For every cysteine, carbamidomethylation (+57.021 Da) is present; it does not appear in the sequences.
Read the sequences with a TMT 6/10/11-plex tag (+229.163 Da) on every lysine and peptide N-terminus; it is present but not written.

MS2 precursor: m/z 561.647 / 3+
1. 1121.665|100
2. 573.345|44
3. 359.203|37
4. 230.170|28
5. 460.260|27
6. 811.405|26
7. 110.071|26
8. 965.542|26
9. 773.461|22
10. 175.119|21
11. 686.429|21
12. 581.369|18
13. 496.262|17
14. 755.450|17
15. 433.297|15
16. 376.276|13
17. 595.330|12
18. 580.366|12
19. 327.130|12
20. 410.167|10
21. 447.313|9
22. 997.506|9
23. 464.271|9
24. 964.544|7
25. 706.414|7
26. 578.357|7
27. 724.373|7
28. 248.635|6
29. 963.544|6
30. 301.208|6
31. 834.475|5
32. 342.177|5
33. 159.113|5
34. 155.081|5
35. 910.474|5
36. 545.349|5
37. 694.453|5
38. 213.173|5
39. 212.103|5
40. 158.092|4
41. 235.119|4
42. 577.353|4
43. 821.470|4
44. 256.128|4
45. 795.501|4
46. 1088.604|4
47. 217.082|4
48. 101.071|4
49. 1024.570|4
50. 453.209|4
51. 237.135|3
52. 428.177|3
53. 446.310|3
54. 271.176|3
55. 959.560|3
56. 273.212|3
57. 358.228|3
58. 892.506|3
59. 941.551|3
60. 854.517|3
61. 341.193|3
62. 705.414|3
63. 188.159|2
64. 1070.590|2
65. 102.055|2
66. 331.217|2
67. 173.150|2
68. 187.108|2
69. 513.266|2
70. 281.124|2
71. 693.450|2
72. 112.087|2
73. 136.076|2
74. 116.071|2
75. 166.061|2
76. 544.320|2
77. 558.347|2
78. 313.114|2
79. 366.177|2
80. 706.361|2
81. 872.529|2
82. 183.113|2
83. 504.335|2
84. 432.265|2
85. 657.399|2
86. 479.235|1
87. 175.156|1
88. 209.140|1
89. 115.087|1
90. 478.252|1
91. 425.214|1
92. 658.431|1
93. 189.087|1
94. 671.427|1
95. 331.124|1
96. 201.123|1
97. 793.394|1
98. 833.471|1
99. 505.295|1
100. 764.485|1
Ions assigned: 175.119 [y(1)], 359.203 [y(3)], 496.262 [y(4)], 248.635 [y(4)++], 595.330 [y(5)], 724.373 [y(6)], 811.405 [y(7)], 910.474 [y(8)], 997.506 [y(9)], 331.217 [b(1)], 460.260 [b(2)], 573.345 [b(3)], 686.429 [b(4)], 773.461 [b(5)], 872.529 [b(6)], 959.560 [b(7)], 1088.604 [b(8)], 158.092 [y(1)-NH3], 341.193 [y(3)-H2O], 342.177 [y(3)-NH3], 478.252 [y(4)-H2O], 479.235 [y(4)-NH3], 706.361 [y(6)-H2O], 793.394 [y(7)-H2O], 755.450 [b(5)-H2O], 854.517 [b(6)-H2O], 941.551 [b(7)-H2O], 1070.590 [b(8)-H2O], 432.265 [a(2)], 545.349 [a(3)], 658.431 [a(4)], 159.113 [int. SV-CO], 183.113 [int. IS-H2O], 187.108 [int. SV], 189.087 [int. SE-CO], 201.123 [int. IS], 209.140 [int. VH-CO], 217.082 [int. SE], 235.119 [int. HP], 237.135 [int. VH], 366.177 [int. EVH], 453.209 [int. SEVH], 102.055 [imm. E], 110.071 [imm. H], 112.087 [imm. R-NH3], 230.170 [tag ion]
Putative IDs:
* TELISVSEVHPSR 0.99
PTMs: only the fixed ones
From protein: Signal transducer and activator of transcription 1-alpha/beta (STAT1, P42224)
Residues whose order the peaks leave open: P11-S12

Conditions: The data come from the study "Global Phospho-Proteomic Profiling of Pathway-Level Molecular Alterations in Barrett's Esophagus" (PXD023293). Organism(s): Homo sapiens. Sample details: material: esophageal biopsy; multiplexed: Barrett's esophagus, paired adjacent normal and non-Barrett's control biopsies. Enzymatic digestion was performed using trypsin. Data acquired on Q Exactive HF-X. The peak lists were processed by MaxQuant, which moves fragments of known charge to their 1+ m/z.